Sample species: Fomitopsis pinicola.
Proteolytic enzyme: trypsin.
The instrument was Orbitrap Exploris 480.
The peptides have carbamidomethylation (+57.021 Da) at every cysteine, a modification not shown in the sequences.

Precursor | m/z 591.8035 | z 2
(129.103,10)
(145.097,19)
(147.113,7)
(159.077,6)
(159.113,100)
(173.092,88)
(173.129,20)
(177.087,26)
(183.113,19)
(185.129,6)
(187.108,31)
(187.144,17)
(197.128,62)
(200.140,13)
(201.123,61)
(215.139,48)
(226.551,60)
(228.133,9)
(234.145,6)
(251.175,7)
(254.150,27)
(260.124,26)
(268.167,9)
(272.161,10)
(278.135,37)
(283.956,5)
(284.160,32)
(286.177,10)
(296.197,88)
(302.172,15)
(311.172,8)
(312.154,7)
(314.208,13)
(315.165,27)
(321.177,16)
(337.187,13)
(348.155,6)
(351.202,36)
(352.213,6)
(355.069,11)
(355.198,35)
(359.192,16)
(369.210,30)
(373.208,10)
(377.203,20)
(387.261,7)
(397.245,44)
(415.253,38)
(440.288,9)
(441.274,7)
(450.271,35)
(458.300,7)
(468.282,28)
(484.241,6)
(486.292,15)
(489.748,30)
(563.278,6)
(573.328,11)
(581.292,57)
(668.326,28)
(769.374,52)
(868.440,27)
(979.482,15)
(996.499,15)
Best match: SVQVTSPYSSK
Reliability: confident, 99%
Modifications: none; Mass error: -0.3 ppm; Matched intensity: 28%; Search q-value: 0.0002; Protein match: Trehalase (FOMPIDRAFT_121769, S8E6J1); Protein positions: 307-317; Neutral mass: 1181.592 Da; Order not shown by the fragments: S1-V2
Fragment matches:
ion	m/z
y1-H2O	129.10
y1	147.11
a2	159.11
b2	187.11
y2	234.15
b3	315.17
y3	321.18
SPY internal	348.16
y4	484.24
y9-H2O++	489.75
y5-H2O	563.28
y5	581.29
y6	668.33
y7	769.37
y8	868.44
y9-NH3	979.48
y9	996.50